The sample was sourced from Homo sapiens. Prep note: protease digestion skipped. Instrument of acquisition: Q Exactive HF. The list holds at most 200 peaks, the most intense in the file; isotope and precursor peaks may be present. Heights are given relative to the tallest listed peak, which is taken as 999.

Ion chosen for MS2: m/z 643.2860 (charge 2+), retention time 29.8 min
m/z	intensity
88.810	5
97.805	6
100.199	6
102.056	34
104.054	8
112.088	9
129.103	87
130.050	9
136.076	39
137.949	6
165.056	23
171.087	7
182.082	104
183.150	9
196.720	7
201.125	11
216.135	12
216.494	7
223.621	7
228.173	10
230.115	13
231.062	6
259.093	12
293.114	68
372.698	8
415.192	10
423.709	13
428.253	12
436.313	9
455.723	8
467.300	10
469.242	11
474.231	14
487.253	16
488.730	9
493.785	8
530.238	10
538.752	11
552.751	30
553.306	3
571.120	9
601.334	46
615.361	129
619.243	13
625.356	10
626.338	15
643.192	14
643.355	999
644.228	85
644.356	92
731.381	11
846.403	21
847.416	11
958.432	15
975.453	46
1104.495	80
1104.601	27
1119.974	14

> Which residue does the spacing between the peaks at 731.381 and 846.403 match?
The interval measures 115.022 and matches aspartate (D), residue mass 115.027.

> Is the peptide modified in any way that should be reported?
None.

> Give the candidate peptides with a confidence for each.
KVKEMDDEEY
Assignment confidence: confident
Alternatives: none

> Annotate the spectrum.
182.082 -> y1, 1104.495 -> b9, 293.114 -> y2-H2O, 975.453 -> b8, 136.076 -> immonium Y, 102.056 -> immonium E, 552.751 -> b9^2, 846.403 -> b7, 958.432 -> b8-NH3, 423.709 -> b7^2, 259.093 -> internal EE, 731.381 -> b6, 467.300 -> b4-H2O, 228.173 -> b2, 415.192 -> b7-NH3^2, 104.054 -> immonium M, 231.062 -> internal DD